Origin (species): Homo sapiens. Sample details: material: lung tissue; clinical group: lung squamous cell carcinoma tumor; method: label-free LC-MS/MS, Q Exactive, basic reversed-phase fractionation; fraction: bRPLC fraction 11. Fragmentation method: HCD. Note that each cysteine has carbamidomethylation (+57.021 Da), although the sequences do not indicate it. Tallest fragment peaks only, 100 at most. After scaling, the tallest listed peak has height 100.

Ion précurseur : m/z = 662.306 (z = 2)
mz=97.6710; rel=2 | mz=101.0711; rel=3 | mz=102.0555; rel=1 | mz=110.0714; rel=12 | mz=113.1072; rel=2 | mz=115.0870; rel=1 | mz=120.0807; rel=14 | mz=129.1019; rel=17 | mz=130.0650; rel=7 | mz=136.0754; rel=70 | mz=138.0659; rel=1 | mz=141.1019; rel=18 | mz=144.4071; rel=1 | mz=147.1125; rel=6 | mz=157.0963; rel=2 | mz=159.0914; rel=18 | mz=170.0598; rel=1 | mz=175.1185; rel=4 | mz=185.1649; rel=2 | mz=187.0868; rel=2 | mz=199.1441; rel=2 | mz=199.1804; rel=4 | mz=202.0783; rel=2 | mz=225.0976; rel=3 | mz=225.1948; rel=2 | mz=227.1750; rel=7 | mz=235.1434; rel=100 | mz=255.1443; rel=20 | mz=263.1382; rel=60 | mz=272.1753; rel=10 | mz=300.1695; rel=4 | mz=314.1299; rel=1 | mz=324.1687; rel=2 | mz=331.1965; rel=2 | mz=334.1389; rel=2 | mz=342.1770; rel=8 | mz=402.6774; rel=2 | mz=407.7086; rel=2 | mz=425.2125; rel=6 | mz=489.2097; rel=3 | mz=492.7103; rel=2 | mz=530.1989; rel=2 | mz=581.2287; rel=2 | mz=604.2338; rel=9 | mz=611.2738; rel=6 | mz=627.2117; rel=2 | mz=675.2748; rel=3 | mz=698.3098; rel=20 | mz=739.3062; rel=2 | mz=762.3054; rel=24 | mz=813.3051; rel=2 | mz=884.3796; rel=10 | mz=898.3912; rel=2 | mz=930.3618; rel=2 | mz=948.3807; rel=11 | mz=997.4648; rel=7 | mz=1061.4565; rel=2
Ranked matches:
  YVIWSADM[Oxidation]SHV, probability 99%
Modifications: oxidation on M8 | Calculated monoisotopic mass: 1322.5965 Da | Cleavages seen: 8 of 10 | Protein match: Coatomer subunit alpha (COPA, P53621) | Location: 493-503 | Species: Homo sapiens | Residues whose order the peaks leave open: Y1-V2, H10-V11
Ion assignments: H immonium (110.0714) | Y immonium (136.0754) | W immonium (159.0914) | int(SH) (225.0976) | a2 (235.1434) | y2 (255.1443) | b2 (263.1382) | int(IW-CO) (272.1753) | int(IW) (300.1695) | y3-H2O (324.1687) | y3 (342.1770) | y4-CH4SO (425.2125) | y4 (489.2097) | y5 (604.2338) | y6-CH4SO (611.2738) | y6 (675.2748) | y7-CH4SO (698.3098) | y7 (762.3054) | y8 (948.3807) | y9-CH4SO (997.4648) | y9 (1061.4565)